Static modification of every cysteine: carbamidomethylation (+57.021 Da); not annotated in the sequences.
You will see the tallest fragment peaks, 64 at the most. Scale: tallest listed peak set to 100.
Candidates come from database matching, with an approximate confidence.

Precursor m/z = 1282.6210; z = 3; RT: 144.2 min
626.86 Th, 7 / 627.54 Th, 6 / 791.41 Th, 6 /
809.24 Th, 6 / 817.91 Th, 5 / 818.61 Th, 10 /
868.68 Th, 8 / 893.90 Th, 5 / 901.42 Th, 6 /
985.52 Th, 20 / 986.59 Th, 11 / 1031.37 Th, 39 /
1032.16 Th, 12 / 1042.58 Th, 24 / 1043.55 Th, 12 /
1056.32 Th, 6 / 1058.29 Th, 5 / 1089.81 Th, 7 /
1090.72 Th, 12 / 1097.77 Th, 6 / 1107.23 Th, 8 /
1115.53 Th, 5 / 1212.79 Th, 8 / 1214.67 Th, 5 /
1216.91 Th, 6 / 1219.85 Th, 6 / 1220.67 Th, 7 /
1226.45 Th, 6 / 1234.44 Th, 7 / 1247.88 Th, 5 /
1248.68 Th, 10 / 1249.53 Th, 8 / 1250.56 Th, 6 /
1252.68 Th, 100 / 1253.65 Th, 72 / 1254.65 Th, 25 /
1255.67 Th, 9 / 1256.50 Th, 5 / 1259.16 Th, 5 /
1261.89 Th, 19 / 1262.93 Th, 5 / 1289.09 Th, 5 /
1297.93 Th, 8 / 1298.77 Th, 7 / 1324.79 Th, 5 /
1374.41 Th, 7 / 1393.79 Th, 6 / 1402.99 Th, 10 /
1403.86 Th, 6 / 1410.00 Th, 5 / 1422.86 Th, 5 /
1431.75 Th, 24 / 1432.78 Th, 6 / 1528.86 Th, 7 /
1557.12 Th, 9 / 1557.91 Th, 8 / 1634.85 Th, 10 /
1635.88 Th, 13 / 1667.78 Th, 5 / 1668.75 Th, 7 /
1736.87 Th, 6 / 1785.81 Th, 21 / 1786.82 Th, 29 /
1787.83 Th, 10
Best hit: VACTSSQGPSSWTHWLPVETPEGVPLGPPEN[+0.9840]ISATR (75%)
Peak annotations: 626.86 y12(2+) | 817.91 y16(2+) | 985.52 y9 | 986.59 y9 13C | 1031.37 y20(2+) | 1042.58 y10 | 1043.55 y10 13C | 1252.68 y12 | 1253.65 y12 13C | 1297.93 b24(2+) | 1393.79 b26-H2O(2+) | 1402.99 b26(2+) | 1557.12 y29(2+) | 1634.85 y16 | 1785.81 b16

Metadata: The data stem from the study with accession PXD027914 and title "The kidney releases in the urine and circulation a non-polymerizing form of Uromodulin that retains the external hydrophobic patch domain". The sample was prepared from Homo sapiens. Experimental condition: method: Orbitrap Fusion Lumos, trypsin digest, CID. The protease here was trypsin. Fragmentation by CID. Fragment tolerance: 0.5 m/z.